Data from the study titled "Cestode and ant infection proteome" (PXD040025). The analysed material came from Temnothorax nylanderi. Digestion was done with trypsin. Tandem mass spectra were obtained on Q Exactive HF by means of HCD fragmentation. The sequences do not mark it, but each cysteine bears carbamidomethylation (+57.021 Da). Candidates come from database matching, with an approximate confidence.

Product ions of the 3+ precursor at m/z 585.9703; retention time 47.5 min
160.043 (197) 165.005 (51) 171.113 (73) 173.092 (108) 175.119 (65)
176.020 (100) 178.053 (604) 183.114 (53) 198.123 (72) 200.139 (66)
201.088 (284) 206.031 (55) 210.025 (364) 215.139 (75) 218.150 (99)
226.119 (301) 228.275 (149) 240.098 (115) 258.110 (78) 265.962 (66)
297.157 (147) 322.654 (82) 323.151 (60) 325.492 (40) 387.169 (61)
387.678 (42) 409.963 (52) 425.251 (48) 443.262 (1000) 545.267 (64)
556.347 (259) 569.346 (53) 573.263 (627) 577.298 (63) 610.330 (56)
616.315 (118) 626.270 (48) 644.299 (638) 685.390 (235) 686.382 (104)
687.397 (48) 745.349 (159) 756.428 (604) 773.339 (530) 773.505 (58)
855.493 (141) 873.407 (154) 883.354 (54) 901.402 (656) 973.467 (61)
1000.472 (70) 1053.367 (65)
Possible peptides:
- RDTAEAEQVAELPQAK	99%
Modifications: none
Calculated mass: 1754.8799 Da
Cleavages seen: 9 of 15
Peak annotations: y2 at 218.150; y4 at 443.262; y5 at 556.347; y6 at 685.390; y7 at 756.428; y8 at 855.493; b5 at 573.263; b6 at 644.299; b6^2 at 322.654; b7 at 773.339; b8 at 901.402; b9 at 1000.472; y2-H2O at 200.139; y4-H2O at 425.251; a5 at 545.267; a7 at 745.349; a8 at 873.407; internal VA at 171.113; internal TA at 173.092; internal PQ-CO at 198.123; internal AE at 201.088; internal PQ at 226.119; internal EQ-H2O at 240.098; internal EQ at 258.110; internal PQA at 297.157